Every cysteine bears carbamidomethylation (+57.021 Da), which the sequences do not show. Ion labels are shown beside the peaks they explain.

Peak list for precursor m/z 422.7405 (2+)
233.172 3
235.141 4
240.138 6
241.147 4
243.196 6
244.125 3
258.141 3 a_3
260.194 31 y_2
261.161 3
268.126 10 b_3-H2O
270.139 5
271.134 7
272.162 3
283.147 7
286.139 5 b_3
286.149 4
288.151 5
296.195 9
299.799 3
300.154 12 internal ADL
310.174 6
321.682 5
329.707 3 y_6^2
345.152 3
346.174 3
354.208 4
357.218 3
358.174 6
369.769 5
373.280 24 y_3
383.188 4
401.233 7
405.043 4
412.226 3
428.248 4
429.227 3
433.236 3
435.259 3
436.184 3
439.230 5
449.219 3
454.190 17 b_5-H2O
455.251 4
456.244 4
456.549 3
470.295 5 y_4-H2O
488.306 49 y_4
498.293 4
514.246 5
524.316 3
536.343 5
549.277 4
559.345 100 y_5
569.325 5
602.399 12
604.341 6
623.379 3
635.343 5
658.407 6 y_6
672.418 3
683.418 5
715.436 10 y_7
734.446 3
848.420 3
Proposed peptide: EGVADLLK (firm, 99%)
Modified residues: none; Calculated mass: 843.4702 Da; Bonds covered: 6 of 7; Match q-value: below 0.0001; From protein: Lanosterol 14-alpha demethylase erg11 (erg11, Q09736); Position in protein: 166-173

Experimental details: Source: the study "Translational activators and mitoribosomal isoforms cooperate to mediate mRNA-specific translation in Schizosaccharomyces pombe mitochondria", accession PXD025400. The sample under study is from Schizosaccharomyces pombe 927. Digestion of the proteins employed trypsin. Note that the instrument was timsTOF Pro.